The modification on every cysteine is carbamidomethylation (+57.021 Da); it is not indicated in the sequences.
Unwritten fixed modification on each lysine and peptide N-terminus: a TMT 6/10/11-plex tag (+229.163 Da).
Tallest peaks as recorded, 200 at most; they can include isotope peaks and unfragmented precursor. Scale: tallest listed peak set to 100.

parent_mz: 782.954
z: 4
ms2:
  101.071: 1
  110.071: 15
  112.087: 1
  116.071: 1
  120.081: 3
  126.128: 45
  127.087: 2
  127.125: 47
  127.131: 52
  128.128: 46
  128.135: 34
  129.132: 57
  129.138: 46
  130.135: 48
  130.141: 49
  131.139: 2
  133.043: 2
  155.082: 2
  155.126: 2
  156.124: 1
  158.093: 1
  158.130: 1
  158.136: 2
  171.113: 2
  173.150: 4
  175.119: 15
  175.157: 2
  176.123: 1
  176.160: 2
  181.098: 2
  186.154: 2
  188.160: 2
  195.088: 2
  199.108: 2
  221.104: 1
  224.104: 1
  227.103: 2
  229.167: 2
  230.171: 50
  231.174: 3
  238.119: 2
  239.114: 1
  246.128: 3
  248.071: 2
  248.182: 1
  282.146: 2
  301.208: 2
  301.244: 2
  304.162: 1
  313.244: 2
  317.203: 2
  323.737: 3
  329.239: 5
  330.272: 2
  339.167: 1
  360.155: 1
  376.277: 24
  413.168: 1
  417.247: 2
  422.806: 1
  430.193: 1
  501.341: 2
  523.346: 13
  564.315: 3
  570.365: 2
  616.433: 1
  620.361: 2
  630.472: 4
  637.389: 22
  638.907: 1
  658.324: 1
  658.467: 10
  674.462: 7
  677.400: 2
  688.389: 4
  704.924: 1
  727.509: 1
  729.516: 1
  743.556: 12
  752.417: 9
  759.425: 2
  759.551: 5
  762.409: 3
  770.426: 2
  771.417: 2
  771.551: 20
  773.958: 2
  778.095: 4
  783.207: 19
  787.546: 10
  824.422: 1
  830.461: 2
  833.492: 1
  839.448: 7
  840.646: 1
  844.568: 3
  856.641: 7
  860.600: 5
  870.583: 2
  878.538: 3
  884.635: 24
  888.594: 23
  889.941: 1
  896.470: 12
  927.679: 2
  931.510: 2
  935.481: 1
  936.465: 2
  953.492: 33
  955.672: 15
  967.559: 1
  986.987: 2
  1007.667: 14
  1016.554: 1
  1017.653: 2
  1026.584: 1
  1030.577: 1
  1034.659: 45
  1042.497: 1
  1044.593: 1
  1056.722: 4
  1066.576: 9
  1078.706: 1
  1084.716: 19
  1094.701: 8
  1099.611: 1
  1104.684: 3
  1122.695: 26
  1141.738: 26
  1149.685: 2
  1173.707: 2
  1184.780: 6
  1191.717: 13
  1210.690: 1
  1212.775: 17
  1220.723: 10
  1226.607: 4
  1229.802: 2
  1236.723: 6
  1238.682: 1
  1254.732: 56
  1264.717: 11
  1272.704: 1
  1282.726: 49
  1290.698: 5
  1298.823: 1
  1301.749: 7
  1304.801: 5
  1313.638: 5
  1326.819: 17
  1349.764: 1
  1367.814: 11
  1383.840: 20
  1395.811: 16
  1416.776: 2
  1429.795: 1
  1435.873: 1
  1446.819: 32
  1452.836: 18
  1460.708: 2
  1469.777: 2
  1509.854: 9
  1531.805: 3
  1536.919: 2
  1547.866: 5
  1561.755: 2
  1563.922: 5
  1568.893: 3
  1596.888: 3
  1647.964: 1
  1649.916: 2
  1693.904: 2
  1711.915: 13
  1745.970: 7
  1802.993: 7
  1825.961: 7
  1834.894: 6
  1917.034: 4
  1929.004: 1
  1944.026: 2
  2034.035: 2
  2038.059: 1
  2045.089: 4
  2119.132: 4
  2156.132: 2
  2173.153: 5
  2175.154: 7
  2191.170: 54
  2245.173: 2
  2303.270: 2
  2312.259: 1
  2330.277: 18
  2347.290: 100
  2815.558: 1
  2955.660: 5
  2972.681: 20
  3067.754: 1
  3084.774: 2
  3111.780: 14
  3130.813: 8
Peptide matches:
- AKIIAEGANGPTTPEADKIFLER (99%)
Mods: only the fixed ones
Molecular formula: C132[13C]12H237N32[15N]3O41
Theoretical neutral mass: 3127.7850 Da
Share of listed intensity explained: 48%
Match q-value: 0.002
Observed mass: 3127.787 Da
Residues the ladder does not order: P11-T12
Interpreted peaks:
y1 175.119
y2 304.162
y3 417.247
y4 564.315
y5 677.400
y6 1034.659
y7 1149.685
y8 1220.723
y9 1349.764
y10 1446.819
y11 1547.866
y13 1745.970
y14 1802.993
y15 1917.034
y17 2045.089
y19 2245.173
b1 301.208
b2 658.467
b3 771.551
b4 884.635
b5 955.672
b6 1084.716
b7 1141.738
b8 1212.775
b9 1326.819
b10 1383.840
y1-NH3 158.093
y10-NH3 1429.795
y18-H2O 2156.132
b12-H2O 1563.922
b13-NH3++ 833.492
a2 630.472
a3 743.556
a4 856.641
a5 927.679
a6 1056.722
a8 1184.780
a9 1298.823
int. PEAD 413.168
int. PEADK 770.426
R-NH3 immonium 112.087
F immonium 120.081
cleaved tag 230.171
tag reporter 126.128
tag reporter 127.125
tag reporter 127.131
tag reporter 128.128
tag reporter 128.135
tag reporter 129.132
tag reporter 129.138
tag reporter 130.135
tag reporter 130.141
tag reporter 131.139
y1 M+1 176.123
cleaved tag M+1 231.174

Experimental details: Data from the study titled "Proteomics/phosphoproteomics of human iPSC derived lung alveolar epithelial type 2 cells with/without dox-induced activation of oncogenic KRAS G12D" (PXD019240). Organism(s): Homo sapiens. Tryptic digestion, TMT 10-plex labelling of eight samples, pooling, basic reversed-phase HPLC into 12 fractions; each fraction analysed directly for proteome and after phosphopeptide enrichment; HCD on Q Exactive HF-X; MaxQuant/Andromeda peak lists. Sample conditions: strain: iPSC line with NKX2-1 GFP and SFTPC tdTomato reporters; material: iPSC-derived alveolar epithelial type 2 cells; genotype: doxycycline-inducible KRAS G12D in AAVS1; extract: whole proteome; tmt mix: doxycycline vs vehicle. Digest: trypsin. Tandem mass spectra were obtained on Q Exactive HF-X. These are deconvoluted peaks, so an ion of higher charge, the precursor included, can appear at its 1+ m/z.